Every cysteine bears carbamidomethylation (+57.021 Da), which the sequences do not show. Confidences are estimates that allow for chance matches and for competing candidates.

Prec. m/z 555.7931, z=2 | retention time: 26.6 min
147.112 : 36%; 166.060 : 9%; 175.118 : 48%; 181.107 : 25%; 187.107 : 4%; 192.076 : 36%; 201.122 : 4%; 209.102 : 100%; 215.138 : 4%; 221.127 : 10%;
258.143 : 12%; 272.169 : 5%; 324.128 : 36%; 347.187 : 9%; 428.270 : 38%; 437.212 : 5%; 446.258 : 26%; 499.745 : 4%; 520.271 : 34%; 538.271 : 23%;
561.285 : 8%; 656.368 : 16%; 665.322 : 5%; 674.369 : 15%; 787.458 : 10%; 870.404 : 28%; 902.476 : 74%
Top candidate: AHDIIDVAEK
Certainty: 0.99
Calculated mass: 1109.5717 Da; Explained intensity: 63%; Bonds covered: 8 of 9; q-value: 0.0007
Ion assignments:
- y1, 147.11
- a2, 181.11
- b2, 209.10
- y2-H2O, 258.14
- b3, 324.13
- y3, 347.19
- b4, 437.21
- y4, 446.26
- y9^2, 520.27
- y5, 561.29
- b6, 665.32
- y6, 674.37
- y7, 787.46
- y8, 902.48

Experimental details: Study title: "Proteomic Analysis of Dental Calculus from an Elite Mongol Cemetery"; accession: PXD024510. Sample details: organism: Homo sapiens; material: dental calculus (archaeological); extract: SP3 protein extraction, trypsin digest. The digest was prepared with trypsin. The mass spectrometer used for acquisition was Q Exactive.